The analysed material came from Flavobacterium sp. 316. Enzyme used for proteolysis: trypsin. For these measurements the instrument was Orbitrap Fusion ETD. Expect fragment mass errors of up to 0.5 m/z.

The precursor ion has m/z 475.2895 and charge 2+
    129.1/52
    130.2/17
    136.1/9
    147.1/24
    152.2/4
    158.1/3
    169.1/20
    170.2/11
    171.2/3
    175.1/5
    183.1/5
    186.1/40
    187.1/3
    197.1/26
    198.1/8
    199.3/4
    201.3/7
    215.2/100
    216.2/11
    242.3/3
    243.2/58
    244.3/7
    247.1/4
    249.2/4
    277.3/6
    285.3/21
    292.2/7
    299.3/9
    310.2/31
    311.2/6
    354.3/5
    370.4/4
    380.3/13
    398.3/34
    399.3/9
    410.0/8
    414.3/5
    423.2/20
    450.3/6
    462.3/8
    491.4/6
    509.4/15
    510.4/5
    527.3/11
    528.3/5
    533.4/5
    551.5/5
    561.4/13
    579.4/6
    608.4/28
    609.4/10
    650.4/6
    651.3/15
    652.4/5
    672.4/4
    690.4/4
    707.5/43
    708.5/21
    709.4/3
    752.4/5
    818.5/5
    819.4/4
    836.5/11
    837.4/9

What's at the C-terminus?
Lysine (K).

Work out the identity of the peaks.
y1 +K 147.1 | y2 +Y 310.2 | y3 +I 423.2 | y4 +K 551.5 | y5 +G 608.4 | y6 +V 707.5 | y6^2+ 354.3 | y7 +E 836.5 | b2 +LE 243.2 | b4 +VG 399.3 | b5 +K 527.3 | y1-H2O 129.1 | y2-H2O 292.2 | y6-NH3 690.4 | y7-H2O 818.5 | b5-H2O 509.4 | a2 215.2 | imm(Y) 136.1 | y5 M+1 609.4 | y6 M+1 708.5

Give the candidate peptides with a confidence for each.
LEVGKIYK
Certainty: 99%
Competing matches: n/a

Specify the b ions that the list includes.
b2, b4 and b5.

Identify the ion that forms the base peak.
Identity of m/z 215.2: a2 - the first 2 residues (LE), charge 1+, minus CO.

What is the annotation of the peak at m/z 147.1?
The peak at m/z 147.1 belongs to y1, i.e. the last residue (K), charge 1+.